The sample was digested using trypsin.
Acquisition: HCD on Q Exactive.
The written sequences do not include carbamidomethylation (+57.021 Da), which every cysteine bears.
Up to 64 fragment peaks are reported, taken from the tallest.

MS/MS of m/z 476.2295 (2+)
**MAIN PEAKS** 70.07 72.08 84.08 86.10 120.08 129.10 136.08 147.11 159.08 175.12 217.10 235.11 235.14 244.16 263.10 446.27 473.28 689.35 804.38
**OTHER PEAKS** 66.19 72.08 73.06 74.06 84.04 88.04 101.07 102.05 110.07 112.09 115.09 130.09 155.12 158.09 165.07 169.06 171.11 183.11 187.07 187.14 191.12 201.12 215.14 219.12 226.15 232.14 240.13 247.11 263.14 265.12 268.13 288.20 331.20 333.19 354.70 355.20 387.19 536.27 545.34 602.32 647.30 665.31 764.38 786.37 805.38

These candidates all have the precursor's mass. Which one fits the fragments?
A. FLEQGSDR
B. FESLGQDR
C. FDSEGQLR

C fits best. Count of matched b and y ions: 2 for A, 2 for B and 7 for C.

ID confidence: 99%
Interpreted peaks: [(120.08, "imm. F"), (689.35, "y6"), (86.10, "imm. L/I"), (473.28, "y4"), (804.38, "y7"), (235.11, "a2"), (175.12, "y1"), (263.10, "b2"), (602.32, "y5"), (84.04, "imm. E-H2O"), (101.07, "imm. Q"), (102.05, "imm. E"), (158.09, "y1-NH3"), (786.37, "y7-H2O"), (88.04, "imm. D"), (112.09, "imm. R-NH3"), (288.20, "y2")]